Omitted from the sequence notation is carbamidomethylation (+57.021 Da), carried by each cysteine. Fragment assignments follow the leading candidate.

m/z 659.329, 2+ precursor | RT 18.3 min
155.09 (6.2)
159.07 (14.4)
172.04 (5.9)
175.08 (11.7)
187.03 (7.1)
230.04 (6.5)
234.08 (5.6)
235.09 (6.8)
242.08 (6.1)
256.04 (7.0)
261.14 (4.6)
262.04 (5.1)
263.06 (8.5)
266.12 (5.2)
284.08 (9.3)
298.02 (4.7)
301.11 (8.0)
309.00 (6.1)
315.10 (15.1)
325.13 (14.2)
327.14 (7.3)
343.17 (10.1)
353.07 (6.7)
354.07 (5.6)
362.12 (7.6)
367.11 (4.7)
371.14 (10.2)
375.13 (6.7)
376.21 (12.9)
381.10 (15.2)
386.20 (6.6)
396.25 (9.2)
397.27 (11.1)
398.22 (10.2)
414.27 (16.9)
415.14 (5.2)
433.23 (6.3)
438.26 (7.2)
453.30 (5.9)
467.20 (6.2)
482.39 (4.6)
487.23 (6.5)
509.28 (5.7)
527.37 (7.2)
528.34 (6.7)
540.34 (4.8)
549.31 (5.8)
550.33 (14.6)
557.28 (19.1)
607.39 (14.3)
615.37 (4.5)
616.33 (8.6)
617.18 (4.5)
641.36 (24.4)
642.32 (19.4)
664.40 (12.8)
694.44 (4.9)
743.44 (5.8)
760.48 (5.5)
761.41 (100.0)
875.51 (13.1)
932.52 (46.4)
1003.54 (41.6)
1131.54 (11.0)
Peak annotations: 242.08 y(2) +GR[Label:13C(6)15N(4)]; 396.25 y(4) +PG; 453.30 y(5) +G; 550.33 y(6) +P; 607.39 y(7) +G; 664.40 y(8) +G; 761.41 y(9) +P; 381.10 y(9)^2+; 875.51 y(10) +N; 438.26 y(10)^2+; 932.52 y(11) +G; 1003.54 y(12) +A; 1131.54 y(13) +Q; 187.03 b(2) +SV; 315.10 b(3) +Q; 386.20 b(4) +A; 557.28 b(6) +GN; 743.44 y(9)-H2O; 540.34 b(6)-NH3; 694.44 b(8)-NH3; 159.07 a(2)
Possible sequences: {"SVQAGNPGGPGPGGR[Label:13C(6)15N(4)]": "99%"}
Elemental formula: C47[13C]6H86N16[15N]4O19
Calculated monoisotopic mass: 1316.6461 Da
Explained intensity: 52%
Bond coverage: 11 of 14
From protein: Far upstream element-binding protein 1 (FUBP1, Q96AE4)
Observed mass: 1316.643 Da
Stretches of unproven order: S1-V2, P12-G13, G14-R15

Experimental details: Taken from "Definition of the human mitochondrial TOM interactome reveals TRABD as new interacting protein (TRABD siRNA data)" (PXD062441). This sample is of Homo sapiens origin. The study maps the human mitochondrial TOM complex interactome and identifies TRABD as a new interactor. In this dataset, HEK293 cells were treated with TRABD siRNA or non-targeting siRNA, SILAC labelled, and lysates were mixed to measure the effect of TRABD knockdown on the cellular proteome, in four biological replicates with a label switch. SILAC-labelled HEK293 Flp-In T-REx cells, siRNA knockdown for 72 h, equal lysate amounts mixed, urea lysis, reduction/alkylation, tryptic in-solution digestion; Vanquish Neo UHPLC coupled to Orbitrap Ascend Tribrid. Sample conditions: strain: HEK293 Flp-In T-REx; material: whole cell lysate; medium: SILAC DMEM high glucose with 10% dialyzed FBS; time: 72 h after siRNA transfection; silac mix: TRABD siRNA versus non-targeting siRNA. Digestion: trypsin. Instrument used: Orbitrap Ascend. Fragmentation used: HCD. Fragments were measured at unit resolution, so match them within 0.5 m/z.